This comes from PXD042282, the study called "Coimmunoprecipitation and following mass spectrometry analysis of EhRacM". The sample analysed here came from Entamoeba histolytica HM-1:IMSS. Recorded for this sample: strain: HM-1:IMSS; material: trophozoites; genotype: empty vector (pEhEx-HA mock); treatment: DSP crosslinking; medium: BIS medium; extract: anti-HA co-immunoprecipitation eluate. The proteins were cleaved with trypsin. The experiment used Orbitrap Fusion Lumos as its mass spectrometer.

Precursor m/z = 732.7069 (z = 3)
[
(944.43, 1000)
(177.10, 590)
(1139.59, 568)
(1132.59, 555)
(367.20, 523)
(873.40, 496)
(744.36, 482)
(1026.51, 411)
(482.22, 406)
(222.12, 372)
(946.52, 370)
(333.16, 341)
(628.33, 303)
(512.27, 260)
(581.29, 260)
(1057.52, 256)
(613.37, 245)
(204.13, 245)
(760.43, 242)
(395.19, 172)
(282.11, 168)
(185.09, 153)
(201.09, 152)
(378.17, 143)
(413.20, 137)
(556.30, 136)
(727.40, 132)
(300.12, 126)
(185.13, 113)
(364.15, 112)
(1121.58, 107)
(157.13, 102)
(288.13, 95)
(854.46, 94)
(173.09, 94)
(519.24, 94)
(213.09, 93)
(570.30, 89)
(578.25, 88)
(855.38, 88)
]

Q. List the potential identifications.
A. {"DPSLVKDVDGLIAEYVDYGK": "99%"}

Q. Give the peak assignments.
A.
- int IA-CO, 157.13
- int AE-CO, 173.09
- a2, 185.09
- int IA, 185.13
- int AE, 201.09
- y2, 204.13
- b2, 213.09
- b3-H2O, 282.11
- b3, 300.12
- int AEY, 364.15
- y3, 367.20
- int YVD, 378.17
- b4-H2O, 395.19
- b4, 413.20
- y4, 482.22
- b5, 512.27
- b11^2+, 570.30
- y5, 581.29
- y6, 744.36
- b8, 854.46
- y7, 873.40
- y8, 944.43
- b10, 1026.51
- y9, 1057.52
- b11-H2O, 1121.58
- b11, 1139.59

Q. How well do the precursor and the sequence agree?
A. That is an error of -0.4 ppm, since the calculated m/z is 732.7072.

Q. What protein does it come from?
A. Enolase 1 (ENO, P51555), residues 269 to 288.

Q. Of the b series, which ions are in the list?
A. b2, b3, b4, b5, b8, b10 and b11.

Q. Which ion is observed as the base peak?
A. The signal at m/z 944.43 is annotated y8: the last 8 residues (AEYVDYGK), charge 1+.